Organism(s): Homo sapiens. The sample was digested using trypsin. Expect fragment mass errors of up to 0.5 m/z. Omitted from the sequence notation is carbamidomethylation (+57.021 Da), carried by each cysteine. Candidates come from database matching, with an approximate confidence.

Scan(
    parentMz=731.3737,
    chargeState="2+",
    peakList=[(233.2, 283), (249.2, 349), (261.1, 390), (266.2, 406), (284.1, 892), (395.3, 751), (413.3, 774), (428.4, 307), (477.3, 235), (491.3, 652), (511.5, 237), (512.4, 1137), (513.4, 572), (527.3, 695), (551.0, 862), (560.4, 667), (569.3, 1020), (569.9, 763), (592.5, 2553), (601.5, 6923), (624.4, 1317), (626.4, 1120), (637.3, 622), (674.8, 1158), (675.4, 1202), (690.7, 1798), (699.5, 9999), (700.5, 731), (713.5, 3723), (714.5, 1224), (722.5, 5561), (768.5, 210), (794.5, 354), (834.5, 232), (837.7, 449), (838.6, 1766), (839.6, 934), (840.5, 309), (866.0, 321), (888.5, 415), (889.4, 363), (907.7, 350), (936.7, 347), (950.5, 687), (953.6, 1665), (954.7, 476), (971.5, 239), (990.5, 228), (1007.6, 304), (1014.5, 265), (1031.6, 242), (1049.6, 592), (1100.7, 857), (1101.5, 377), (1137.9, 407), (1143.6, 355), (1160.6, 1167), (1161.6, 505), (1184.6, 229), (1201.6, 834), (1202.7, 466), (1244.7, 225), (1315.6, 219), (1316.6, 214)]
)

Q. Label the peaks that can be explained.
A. y(2)+ +HK = 284.1; y(3)+ +E = 413.3; y(4)+ +V = 512.4; y(7)+ +LNV = 838.6; y(8)+ +D = 953.6; y(9)+ +M(ox) = 1100.7; y(9)++ = 551.0; y(10)+ +T = 1201.6; y(10)++ = 601.5; y(11)++ +F = 674.8; b(2)+ +LF = 261.1; b(5)+ +TM(ox)D = 624.4; b(8)+ +LNV = 950.5; b(9)+ +V = 1049.6; b(11)+ +EH = 1315.6; y(2)-H2O+ = 266.2; y(3)-H2O+ = 395.3; y(8)-NH3+ = 936.7; y(10)-NH3+ = 1184.6; y(10)-H2O++ = 592.5; b(4)-H2O+ = 491.3; b(7)-NH3+ = 834.5; b(9)-H2O+ = 1031.6; b(10)-H2O+ = 1160.6; a(2)+ = 233.2; precursor-H2O++ = 722.5; y(7)+ M+1 = 839.6; y(8)+ M+1 = 954.7; y(9)+ M+1 = 1101.5; y(10)+ M+1 = 1202.7; b(11)+ M+1 = 1316.6

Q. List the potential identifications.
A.
* LFTM(ox)DLNVVEHK - 99%

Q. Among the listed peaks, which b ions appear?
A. b2, b5, b8, b9 and b11.

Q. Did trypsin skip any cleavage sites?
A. Zero missed sites.

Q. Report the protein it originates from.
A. Transformation/transcription domain-associated protein (TRRAP, Q9Y4A5), residues 1322 to 1333.